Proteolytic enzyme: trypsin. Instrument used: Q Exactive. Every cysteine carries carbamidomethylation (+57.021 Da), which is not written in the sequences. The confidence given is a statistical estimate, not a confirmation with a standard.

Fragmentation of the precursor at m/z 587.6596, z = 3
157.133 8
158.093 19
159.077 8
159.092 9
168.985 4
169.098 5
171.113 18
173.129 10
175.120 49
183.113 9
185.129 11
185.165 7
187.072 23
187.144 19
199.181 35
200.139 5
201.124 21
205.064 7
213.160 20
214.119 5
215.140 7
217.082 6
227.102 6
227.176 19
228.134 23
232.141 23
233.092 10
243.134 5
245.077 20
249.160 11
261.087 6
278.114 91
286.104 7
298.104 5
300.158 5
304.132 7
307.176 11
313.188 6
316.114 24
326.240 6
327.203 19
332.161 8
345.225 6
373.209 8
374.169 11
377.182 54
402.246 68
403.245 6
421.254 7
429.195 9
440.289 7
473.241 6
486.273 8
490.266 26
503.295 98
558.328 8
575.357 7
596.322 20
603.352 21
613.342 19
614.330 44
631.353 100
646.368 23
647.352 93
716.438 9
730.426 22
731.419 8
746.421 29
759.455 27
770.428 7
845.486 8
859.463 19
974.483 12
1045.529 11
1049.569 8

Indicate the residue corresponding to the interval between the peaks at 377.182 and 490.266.
With a residue mass of 113.084, leucine or isoleucine (L/I) matches the gap of 113.084.

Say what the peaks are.
631.353 (y6), 503.295 (y5), 278.114 (b2), 402.246 (y4), 377.182 (b3), 175.120 (y1), 614.330 (y6-NH3), 199.181 (int LL-CO), 490.266 (b4), 316.114 (int ADE), 232.141 (y2), 228.134 (int VQ), 187.072 (int AD), 730.426 (y7), 603.352 (b5), 245.077 (int DE), 213.160 (int VL), 613.342 (y6-H2O), 859.463 (y8), 327.203 (int NVL), 227.176 (int LL), 158.093 (y1-NH3), 171.113 (int GL), 974.483 (y9), 307.176 (y6-H2O++), 185.129 (int IA), 1045.529 (y10), 429.195 (int IADE), 716.438 (b6), 157.133 (int IA-CO), 159.077 (int TG), 486.273 (y5-NH3), 575.357 (a5), 185.165 (int VL-CO), 440.289 (int NVLL), 473.241 (b4-NH3), 345.225 (y3), 261.087 (b2-NH3), 217.082 (int DE-CO), 214.119 (int NV), 200.139 (int VQ-CO), 300.158 (int IAD), 298.104 (int ADE-H2O)

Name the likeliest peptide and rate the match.
YNVLLIADEVQTGLGR (99%)